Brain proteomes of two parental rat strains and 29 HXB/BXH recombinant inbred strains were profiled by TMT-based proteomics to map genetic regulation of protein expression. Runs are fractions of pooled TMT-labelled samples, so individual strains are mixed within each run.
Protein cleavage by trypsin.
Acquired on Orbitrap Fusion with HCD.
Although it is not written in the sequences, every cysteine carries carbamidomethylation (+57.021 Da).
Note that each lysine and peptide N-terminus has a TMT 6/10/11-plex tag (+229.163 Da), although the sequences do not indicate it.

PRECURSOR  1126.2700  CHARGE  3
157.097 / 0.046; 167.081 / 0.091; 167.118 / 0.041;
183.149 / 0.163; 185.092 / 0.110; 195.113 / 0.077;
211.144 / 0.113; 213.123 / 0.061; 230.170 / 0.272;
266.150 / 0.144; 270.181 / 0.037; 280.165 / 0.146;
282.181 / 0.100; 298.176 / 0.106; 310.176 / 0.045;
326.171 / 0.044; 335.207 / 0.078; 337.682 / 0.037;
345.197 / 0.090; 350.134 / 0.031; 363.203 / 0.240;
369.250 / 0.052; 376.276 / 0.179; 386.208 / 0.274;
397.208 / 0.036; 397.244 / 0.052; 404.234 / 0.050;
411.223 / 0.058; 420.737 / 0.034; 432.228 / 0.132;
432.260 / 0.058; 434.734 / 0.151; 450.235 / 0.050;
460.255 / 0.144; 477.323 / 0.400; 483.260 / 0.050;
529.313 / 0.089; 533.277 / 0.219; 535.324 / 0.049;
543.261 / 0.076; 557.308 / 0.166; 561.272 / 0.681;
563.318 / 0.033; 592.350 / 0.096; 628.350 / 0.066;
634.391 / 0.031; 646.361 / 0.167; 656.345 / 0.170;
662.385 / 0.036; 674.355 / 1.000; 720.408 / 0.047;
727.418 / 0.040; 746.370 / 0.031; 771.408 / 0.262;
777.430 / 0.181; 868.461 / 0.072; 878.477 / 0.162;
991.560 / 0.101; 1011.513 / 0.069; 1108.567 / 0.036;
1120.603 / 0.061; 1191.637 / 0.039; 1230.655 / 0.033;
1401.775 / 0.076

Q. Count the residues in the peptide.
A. 28 residues long.

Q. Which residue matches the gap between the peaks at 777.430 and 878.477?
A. Measured gap 101.047 versus residue mass 101.048: a match to threonine (T).

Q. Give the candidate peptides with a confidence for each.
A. DSELPPPPPAPSLVSFDPLAELTGQDTK
Estimated confidence: 99%
Alternatives: none

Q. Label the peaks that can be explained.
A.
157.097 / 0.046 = internal-PS-28; 167.081 / 0.091 = internal-PS-18; 167.118 / 0.041 = internal-PP-28;
183.149 / 0.163 = internal-LP-28; 185.092 / 0.110 = internal-PS; 195.113 / 0.077 = internal-PP;
211.144 / 0.113 = internal-LP; 213.123 / 0.061 = ?; 230.170 / 0.272 = intact tag;
266.150 / 0.144 = internal-PPA; 270.181 / 0.037 = ?; 280.165 / 0.146 = internal-PSL-18;
282.181 / 0.100 = internal-PLA; 298.176 / 0.106 = internal-PSL; 310.176 / 0.045 = ?;
326.171 / 0.044 = internal-DPL; 335.207 / 0.078 = ?; 337.682 / 0.037 = ?;
345.197 / 0.090 = b1; 350.134 / 0.031 = internal-SFD; 363.203 / 0.240 = internal-PPPA;
369.250 / 0.052 = ?; 376.276 / 0.179 = y1; 386.208 / 0.274 = ?;
397.208 / 0.036 = internal-DPLA; 397.244 / 0.052 = internal-PSLV; 404.234 / 0.050 = a2;
411.223 / 0.058 = internal-PLAE; 420.737 / 0.034 = ?; 432.228 / 0.132 = b2;
432.260 / 0.058 = ?; 434.734 / 0.151 = ?; 450.235 / 0.050 = internal-PPAPS;
460.255 / 0.144 = internal-PPPPA; 477.323 / 0.400 = y2; 483.260 / 0.050 = ?;
529.313 / 0.089 = ?; 533.277 / 0.219 = a3; 535.324 / 0.049 = ?;
543.261 / 0.076 = b3-18; 557.308 / 0.166 = internal-PPPPPA; 561.272 / 0.681 = b3;
563.318 / 0.033 = internal-PPAPSL; 592.350 / 0.096 = y3; 628.350 / 0.066 = ?;
634.391 / 0.031 = ?; 646.361 / 0.167 = a4; 656.345 / 0.170 = b4-18;
662.385 / 0.036 = ?; 674.355 / 1.000 = b4; 720.408 / 0.047 = y4;
727.418 / 0.040 = ?; 746.370 / 0.031 = ?; 771.408 / 0.262 = b5;
777.430 / 0.181 = y5; 868.461 / 0.072 = b6; 878.477 / 0.162 = y6;
991.560 / 0.101 = y7; 1011.513 / 0.069 = ?; 1108.567 / 0.036 = ?;
1120.603 / 0.061 = y8; 1191.637 / 0.039 = y9; 1230.655 / 0.033 = b10;
1401.775 / 0.076 = y11

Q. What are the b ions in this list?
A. b1, b2, b3, b4, b5, b6 and b10.

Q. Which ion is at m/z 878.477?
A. m/z 878.477 = y6; the last 6 residues (TGQDTK), charge 1+.

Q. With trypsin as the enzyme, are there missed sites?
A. No, none.